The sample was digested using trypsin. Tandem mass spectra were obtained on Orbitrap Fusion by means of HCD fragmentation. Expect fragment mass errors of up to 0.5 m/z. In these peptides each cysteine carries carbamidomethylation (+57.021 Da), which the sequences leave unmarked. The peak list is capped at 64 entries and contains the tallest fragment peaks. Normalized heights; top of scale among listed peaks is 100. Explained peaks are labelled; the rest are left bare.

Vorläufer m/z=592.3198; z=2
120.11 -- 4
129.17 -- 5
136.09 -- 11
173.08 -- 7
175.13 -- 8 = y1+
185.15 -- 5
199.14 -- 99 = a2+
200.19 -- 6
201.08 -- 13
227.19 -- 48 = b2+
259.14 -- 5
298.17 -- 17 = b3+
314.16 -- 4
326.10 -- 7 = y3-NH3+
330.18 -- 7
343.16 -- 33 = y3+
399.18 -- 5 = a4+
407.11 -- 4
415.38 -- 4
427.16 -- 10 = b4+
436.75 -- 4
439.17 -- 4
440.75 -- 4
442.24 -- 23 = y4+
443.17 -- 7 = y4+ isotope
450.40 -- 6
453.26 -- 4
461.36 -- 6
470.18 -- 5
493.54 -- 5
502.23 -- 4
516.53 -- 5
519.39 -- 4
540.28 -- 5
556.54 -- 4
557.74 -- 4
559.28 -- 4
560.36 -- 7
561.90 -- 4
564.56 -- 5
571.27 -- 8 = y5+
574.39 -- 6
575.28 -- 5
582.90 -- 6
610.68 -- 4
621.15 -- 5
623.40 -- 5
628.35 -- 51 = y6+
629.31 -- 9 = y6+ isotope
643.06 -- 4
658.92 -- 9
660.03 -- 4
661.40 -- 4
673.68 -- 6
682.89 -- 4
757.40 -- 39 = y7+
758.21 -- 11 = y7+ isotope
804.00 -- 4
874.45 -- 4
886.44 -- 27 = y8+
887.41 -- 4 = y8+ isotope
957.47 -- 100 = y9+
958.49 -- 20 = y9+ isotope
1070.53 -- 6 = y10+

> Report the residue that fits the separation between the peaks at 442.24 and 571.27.
Observed difference: 129.03. Matching residue: glutamate (E). Residue mass: 129.04.

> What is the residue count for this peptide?
Number of residues: 11.

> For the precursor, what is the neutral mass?
The expression (m/z − 1.00728) × 2 evaluates to 1182.625 Da.

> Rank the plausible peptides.
IIAEEGEVPAR [0.99]

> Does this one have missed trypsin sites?
There are none.